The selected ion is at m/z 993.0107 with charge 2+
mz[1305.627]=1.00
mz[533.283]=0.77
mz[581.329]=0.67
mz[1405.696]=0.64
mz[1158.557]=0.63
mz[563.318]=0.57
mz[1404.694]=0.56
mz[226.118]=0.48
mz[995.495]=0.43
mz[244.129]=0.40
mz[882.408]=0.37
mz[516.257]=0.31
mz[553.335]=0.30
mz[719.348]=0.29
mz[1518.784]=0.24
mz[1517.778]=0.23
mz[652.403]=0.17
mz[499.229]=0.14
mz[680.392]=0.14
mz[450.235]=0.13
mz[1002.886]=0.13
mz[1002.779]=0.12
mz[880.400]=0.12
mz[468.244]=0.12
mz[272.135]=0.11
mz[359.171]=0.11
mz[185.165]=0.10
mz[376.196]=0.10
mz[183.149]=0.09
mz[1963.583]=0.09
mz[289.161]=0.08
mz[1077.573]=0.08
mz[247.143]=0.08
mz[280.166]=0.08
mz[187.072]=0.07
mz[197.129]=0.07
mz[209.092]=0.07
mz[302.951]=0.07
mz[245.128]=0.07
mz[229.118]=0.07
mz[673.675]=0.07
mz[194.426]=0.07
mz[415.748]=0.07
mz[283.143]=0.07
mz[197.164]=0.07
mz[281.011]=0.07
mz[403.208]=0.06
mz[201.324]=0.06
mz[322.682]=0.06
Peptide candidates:
* [Glu->pyro-Glu]-ELDKLVFYLYGEPFNR - likely, 70%
Peak identities:
mz[1305.627]=1.00 y10
mz[533.283]=0.77 y4
mz[581.329]=0.67 b5
mz[1405.696]=0.64 y11 13C
mz[1158.557]=0.63 y9
mz[563.318]=0.57 b5-18
mz[1404.694]=0.56 y11
mz[226.118]=0.48 ?
mz[995.495]=0.43 y8
mz[244.129]=0.40 int(DK)
mz[882.408]=0.37 y7
mz[516.257]=0.31 y4-17
mz[553.335]=0.30 a5
mz[719.348]=0.29 y6
mz[1518.784]=0.24 y12 13C
mz[1517.778]=0.23 y12
mz[652.403]=0.17 a6
mz[499.229]=0.14 ?
mz[680.392]=0.14 b6
mz[450.235]=0.13 b4-18
mz[1002.886]=0.13 ?
mz[1002.779]=0.12 ?
mz[880.400]=0.12 ?
mz[468.244]=0.12 b4
mz[272.135]=0.11 y2-17
mz[359.171]=0.11 int(PFN)
mz[185.165]=0.10 ?
mz[376.196]=0.10 ?
mz[183.149]=0.09 ?
mz[1963.583]=0.09 ?
mz[289.161]=0.08 y2
mz[1077.573]=0.08 ?
mz[247.143]=0.08 int(VF)
mz[280.166]=0.08 ?
mz[187.072]=0.07 int(GE)
mz[197.129]=0.07 a2
mz[209.092]=0.07 ?
mz[302.951]=0.07 ?
mz[245.128]=0.07 int(PF)
mz[229.118]=0.07 int(LD)
mz[673.675]=0.07 ?
mz[194.426]=0.07 ?
mz[415.748]=0.07 ?
mz[283.143]=0.07 ?
mz[197.164]=0.07 ?
mz[281.011]=0.07 ?
mz[403.208]=0.06 ?
mz[201.324]=0.06 ?
mz[322.682]=0.06 ?

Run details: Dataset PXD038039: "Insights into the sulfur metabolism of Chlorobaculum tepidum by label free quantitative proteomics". Sample: Chlorobaculum tepidum TLS. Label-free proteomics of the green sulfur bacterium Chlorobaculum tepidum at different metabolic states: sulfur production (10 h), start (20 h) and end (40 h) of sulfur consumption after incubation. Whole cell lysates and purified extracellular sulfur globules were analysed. Sample conditions: material: whole cell lysate; time: 20 hours post incubation. The proteins underwent trypsin digestion. Fragmentation was done with HCD.